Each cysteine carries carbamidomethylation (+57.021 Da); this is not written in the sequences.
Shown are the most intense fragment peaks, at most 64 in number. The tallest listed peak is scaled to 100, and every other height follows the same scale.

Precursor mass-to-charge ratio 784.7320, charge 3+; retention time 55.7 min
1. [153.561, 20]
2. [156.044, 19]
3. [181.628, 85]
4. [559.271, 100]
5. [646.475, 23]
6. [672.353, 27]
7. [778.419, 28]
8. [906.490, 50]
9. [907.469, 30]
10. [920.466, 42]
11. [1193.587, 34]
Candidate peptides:
1. VLELHWQPGVDSATFIPADEK 90%
Formula: C108H162N26O33 | Mass error: -2.4 ppm | Intensity explained: 61% | Backbone bonds with an ion: 6 of 20 | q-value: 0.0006 | Source protein: Protein SSD1 (SSD1, P24276) | Residues: 1111-1131 | Precursor neutral mass: 2351.174 Da | Stretches of unproven order: V1-W6, P8-V10, D11-A13, T14-F15, P17-K21
Fragment ions:
1. [153.561, 20] ?
2. [156.044, 19] ?
3. [181.628, 85] ?
4. [559.271, 100] y5
5. [646.475, 23] ?
6. [672.353, 27] y6
7. [778.419, 28] b6
8. [906.490, 50] b7
9. [907.469, 30] ?
10. [920.466, 42] y8
11. [1193.587, 34] y11

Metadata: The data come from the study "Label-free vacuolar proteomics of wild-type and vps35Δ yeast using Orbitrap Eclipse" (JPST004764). The biological material was derived from Saccharomyces cerevisiae. Conditions of this sample: strain: BY4741; material: isolated vacuoles; genotype: wild type; time: stationary phase. The digestion used trypsin. How were the spectra acquired? On Orbitrap Eclipse, using HCD.